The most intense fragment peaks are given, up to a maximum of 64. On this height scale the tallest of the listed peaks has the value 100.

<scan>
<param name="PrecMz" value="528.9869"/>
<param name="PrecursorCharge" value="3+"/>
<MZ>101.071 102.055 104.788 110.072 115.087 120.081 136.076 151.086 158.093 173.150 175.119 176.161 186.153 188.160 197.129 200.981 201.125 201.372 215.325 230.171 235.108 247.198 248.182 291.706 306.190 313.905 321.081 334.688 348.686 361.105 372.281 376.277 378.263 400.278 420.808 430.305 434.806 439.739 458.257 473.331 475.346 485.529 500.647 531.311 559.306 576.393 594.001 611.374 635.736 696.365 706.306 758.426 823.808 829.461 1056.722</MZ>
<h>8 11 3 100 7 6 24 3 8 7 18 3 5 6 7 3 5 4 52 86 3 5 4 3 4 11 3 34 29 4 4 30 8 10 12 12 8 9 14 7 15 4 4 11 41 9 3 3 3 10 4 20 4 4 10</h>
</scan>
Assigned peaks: {"Imm-H": 110.072, "intact tag": 230.171, "b(4) 2+": 348.686, "y(1)": 376.277, "b(6)-H2O 2+": 439.739, "b(2)": 458.257, "y(2)": 475.346, "a(3)": 531.311, "b(3)": 559.306, "y(3)": 576.393, "b(4)": 696.365}
Shortlist: {"[TMT6plex]-NNTHLSITVK[TMT6plex]": 0.99}
Chemical formula: C64[13C]8H123N17[15N]2O20 | Precursor mass error: -0.8 ppm | Explained intensity: 48% | Precursor neutral mass: 1583.939 Da | Order not fixed by the main ion series: N1-N2, L5-I7

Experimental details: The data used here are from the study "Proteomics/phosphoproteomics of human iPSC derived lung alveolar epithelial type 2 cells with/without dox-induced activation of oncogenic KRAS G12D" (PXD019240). The sample was obtained from Homo sapiens. Experimental condition: strain: iPSC line with NKX2-1 GFP and SFTPC tdTomato reporters; material: iPSC-derived alveolar epithelial type 2 cells; genotype: doxycycline-inducible KRAS G12D in AAVS1; extract: whole proteome; tmt mix: doxycycline vs vehicle. Digestion protease: trypsin. These spectra were measured on Q Exactive HF-X. The software merged each recognised isotope cluster into one peak at charge 1.